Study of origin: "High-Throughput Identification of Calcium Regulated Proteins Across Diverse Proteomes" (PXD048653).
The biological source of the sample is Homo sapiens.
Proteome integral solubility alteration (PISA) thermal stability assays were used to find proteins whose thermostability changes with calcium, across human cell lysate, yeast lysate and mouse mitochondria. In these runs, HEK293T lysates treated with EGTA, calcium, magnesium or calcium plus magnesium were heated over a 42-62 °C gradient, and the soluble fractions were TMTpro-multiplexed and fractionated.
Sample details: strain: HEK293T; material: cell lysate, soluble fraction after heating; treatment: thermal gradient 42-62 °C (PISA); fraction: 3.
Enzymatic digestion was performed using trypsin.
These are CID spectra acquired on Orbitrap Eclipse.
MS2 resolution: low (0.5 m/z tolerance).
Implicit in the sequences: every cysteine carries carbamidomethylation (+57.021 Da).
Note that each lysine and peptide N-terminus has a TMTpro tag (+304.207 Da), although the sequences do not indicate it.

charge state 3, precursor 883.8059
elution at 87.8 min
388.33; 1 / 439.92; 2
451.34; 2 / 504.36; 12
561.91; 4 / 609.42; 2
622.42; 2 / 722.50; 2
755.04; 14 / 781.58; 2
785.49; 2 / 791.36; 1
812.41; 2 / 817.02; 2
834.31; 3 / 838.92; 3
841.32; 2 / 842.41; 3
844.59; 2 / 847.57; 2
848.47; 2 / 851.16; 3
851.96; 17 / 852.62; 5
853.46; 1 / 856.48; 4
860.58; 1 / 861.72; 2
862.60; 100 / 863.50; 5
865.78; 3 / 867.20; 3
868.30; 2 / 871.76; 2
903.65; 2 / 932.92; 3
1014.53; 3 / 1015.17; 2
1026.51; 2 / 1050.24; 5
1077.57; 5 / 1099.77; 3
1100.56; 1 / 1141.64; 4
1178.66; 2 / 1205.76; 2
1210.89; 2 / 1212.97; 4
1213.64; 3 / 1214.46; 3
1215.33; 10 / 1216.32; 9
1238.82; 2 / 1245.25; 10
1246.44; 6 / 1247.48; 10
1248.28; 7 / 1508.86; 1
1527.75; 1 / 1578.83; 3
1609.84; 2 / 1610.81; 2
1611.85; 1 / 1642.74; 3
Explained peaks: y1 +K (451.34) | y6 2+ (504.36) | y7 2+ +D (561.91) | y11 (1508.86) | y11 2+ (755.04) | y14 2+ +LQD (932.92) | y15 2+ +Y (1014.53) | y16 2+ +A (1050.24) | y17 2+ +V (1099.77) | b4 (785.49) | b7 +LQD (1141.64) | b11 (1527.75) | b12 +D (1642.74)
Top candidate: M[Oxidation]VAYLQDSALDDERLASK
Confidence in the match: 0.99
Modified residues: oxidation on M1
Calculated monoisotopic mass: 2648.3977 Da
Bond coverage: 8 of 17
Protein's organism: Homo sapiens
Residues the ladder does not order: L5-D7, S8-D11, E13-S17